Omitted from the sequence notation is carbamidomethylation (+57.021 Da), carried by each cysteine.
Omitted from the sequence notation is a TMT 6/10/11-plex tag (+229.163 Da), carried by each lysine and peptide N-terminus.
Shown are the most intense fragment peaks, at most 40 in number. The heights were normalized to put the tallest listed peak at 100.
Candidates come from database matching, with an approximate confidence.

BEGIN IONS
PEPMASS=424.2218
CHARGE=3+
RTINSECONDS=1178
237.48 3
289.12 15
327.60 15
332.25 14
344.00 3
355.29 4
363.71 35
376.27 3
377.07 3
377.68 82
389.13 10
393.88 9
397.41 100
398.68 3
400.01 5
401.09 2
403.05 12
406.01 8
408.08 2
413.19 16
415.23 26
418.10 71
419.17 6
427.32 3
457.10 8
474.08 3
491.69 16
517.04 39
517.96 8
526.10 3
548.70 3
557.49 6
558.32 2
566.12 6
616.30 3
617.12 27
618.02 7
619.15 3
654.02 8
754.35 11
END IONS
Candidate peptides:
* NICHVEGGR [0.99]
Mods: only the fixed ones
Formula: C49[13C]4H88N17[15N]O16S
Calculated monoisotopic mass: 1269.6451 Da
Matched intensity: 41%
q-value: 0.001
Protein match: A kinase anchor protein 11 (Akap11, E9Q777)
Residues: 1278-1286
Species: Mus musculus
Explained peaks:
| m/z | ion |
|---|---|
| 289.12 | y3 |
| 517.04 | y5 |
| 654.02 | y6 |
| 327.60 | y6^2+ |
| 344.00 | b1 |
| 457.10 | b2 |
| 617.12 | b3 |
| 754.35 | b4 |
| 377.68 | b4^2+ |
| 427.32 | b5^2+ |
| 491.69 | b6^2+ |
| 548.70 | b8^2+ |
| 517.96 | y5 isotope |
| 618.02 | b3 isotope |

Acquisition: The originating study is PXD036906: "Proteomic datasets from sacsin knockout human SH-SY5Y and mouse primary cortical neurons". Organism of origin: Mus musculus. Enzymatic digestion was performed using trypsin. Precursor fragmentation: CID. Low-resolution MS/MS; allow 0.5 m/z on fragment masses.